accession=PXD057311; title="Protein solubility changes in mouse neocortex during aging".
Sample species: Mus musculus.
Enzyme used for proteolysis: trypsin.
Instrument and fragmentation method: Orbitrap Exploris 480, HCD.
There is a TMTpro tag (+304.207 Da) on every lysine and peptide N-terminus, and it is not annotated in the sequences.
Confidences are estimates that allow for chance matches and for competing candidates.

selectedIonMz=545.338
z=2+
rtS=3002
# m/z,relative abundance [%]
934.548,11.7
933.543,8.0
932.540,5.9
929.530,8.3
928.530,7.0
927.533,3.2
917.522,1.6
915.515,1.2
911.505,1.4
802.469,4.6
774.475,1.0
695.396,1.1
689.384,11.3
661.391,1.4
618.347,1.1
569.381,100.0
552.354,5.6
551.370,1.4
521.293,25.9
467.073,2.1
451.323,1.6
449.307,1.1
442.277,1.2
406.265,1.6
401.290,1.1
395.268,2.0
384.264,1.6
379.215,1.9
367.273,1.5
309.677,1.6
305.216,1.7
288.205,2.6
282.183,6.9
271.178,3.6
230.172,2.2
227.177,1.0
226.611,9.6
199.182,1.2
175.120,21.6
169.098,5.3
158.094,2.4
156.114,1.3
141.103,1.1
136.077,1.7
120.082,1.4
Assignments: 175.120 y1 +R, 288.205 y2 +L, 401.290 y3 +L, 569.381 y5 +PA, 406.265 b1 +T, 521.293 b2 +D, 618.347 b3 +P, 689.384 b4 +A, 802.469 b5 +L, 158.094 y1-17, 271.178 y2-17, 384.264 y3-17, 552.354 y5-17, 661.391 a4, 774.475 a5, 141.103 internal PA-28, 169.098 internal PA, 199.182 internal LL-28, 227.177 internal LL, 282.183 internal PAL, 395.268 internal PALL, 305.216 whole tag
Sequences that fit:
1. TDPALLR, 0.99
Modifications: only the fixed ones; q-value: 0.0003; Protein's organism: Mus musculus; Stretches of unproven order: none